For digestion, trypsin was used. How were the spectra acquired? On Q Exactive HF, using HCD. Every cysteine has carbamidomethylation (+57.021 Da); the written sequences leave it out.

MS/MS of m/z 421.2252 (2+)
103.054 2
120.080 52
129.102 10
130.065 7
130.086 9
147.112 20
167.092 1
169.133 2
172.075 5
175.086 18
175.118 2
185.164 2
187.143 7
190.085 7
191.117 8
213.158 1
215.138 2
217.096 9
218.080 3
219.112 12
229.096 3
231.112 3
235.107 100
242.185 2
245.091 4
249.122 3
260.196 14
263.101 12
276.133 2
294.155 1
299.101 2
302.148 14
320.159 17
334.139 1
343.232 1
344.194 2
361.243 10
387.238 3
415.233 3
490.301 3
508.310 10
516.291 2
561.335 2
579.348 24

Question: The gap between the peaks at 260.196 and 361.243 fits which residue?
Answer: The step is 101.047; threonine (T) has residue mass 101.048 and matches it.

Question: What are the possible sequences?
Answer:
1. DFAFTIK | 0.99

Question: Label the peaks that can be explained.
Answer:
mz,ion
120.08,imm(F)
129.10,y1-H2O
130.09,y1-NH3
147.11,y1
187.14,internal-TI-CO
191.12,internal-FA-CO
215.14,internal-TI
219.11,internal-FA
231.11,internal-FT-H2O
235.11,a2
242.19,y2-H2O
245.09,b2-H2O
249.12,internal-FT
260.20,y2
263.10,b2
302.15,internal-AFT-H2O
320.16,internal-AFT
334.14,b3
343.23,y3-H2O
361.24,y3
490.30,y4-H2O
508.31,y4
561.34,y5-H2O
579.35,y5

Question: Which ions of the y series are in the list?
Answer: y1, y2, y3, y4 and y5.

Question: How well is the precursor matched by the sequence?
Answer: By calculation the m/z is 421.2264, which means an error of -2.7 ppm.

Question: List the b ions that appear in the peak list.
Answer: b2 and b3.

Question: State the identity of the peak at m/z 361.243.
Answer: The m/z 361.243 peak is y3, meaning the last 3 residues (TIK), charge 1+.